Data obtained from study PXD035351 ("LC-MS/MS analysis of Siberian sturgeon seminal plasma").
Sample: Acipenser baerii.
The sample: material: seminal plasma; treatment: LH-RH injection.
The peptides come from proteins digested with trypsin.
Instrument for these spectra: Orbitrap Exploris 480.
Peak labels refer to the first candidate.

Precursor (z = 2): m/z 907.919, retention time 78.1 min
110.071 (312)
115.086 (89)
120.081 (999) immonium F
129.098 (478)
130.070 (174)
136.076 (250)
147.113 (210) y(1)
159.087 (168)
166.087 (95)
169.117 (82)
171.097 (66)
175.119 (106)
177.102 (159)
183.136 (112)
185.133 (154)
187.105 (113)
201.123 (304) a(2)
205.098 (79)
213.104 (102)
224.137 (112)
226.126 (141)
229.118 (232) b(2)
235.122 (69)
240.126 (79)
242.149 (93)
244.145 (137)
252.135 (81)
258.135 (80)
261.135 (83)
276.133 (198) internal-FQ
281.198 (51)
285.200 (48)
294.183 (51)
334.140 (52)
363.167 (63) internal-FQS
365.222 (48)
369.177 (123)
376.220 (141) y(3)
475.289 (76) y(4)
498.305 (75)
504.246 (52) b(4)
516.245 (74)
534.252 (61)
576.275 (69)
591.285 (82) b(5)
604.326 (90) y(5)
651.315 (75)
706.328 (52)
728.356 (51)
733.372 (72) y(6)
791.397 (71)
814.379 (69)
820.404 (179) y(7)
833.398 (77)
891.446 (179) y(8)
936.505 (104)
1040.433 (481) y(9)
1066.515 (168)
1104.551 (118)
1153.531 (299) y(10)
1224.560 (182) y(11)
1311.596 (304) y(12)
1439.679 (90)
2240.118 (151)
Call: DLFQSAIC(mmts)ASEEVTQK 99%
Modifications: methylthio (MMTS) blocking on C8; Elemental formula: C76H123N19O28S2; Explained intensity: 45%; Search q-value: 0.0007; Termini: one end was not made by the enzyme